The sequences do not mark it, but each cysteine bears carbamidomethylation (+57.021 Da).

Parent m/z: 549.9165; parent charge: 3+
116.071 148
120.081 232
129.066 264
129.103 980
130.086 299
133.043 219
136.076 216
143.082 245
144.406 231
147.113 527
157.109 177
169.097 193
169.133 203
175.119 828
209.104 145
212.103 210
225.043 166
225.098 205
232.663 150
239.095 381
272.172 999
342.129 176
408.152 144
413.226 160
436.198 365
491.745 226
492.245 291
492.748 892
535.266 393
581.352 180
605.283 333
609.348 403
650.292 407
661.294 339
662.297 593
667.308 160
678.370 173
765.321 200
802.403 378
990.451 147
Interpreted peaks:
175.12 → y1 +R
436.20 → y3 +CT
535.27 → y4 +V
650.29 → y5 +D
765.32 → y6 +D
129.07 → b2 +AG
413.23 → b4 +QR
609.35 → b6 +PV
157.11 → y1-H2O
581.35 → a6
133.04 → imm C(cam)
Rank 1: AGQRPVCNDDVCTR
Estimated probability: 99%
Modifications: only the fixed ones
Chemical formula: C63H106N24O24S2
Precursor error: +1.4 ppm
Intensity explained: 28%
Bond coverage: 8 of 13
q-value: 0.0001
From protein: Prostamide/prostaglandin F synthase (prxl2b, A0A671W319)
Species: Sparus aurata

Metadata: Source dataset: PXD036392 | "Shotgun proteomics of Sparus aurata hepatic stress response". Sample from Sparus aurata. Recorded for this sample: material: liver; trial: overcrowding; time: 54 days. The protein sample was treated with trypsin for digestion. What were the spectra measured on? Q Exactive.